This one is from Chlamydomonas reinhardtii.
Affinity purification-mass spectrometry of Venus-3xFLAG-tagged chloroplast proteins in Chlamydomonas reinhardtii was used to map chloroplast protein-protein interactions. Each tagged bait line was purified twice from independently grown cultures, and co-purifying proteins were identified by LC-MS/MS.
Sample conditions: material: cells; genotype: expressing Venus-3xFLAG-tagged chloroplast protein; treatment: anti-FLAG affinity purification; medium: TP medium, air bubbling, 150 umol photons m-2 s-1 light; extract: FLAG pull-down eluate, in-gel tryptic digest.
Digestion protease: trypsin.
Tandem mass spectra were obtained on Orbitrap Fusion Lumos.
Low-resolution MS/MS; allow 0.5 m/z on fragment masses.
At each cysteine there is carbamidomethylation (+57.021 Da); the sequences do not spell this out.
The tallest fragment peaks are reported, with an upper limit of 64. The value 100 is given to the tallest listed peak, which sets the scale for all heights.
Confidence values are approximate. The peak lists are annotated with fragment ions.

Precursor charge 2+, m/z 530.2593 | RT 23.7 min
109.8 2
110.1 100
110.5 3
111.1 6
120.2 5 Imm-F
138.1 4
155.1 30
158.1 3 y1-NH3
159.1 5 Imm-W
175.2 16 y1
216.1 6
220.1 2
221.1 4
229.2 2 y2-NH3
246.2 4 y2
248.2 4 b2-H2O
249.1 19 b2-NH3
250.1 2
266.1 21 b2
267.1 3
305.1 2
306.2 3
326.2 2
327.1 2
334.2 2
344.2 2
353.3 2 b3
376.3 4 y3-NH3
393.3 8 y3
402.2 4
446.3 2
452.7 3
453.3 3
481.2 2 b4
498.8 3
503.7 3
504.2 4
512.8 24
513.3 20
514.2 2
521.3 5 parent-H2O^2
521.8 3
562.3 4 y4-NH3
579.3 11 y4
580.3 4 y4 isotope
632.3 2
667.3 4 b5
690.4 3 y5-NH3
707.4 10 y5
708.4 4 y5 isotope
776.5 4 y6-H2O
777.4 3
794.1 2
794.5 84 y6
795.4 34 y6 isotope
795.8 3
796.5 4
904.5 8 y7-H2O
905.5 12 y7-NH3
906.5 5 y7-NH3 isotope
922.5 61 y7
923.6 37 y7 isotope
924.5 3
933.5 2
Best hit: HQSQWFAR
Probability correct: 99%
Close rivals: -
Elemental formula: C48H66N16O12 | Precursor error: -0.5 ppm | Share of listed intensity explained: 59% | Protein: Small ribosomal subunit protein uS3c (rps3, Q08365) | Location: 18-25 | Order not shown by the fragments: none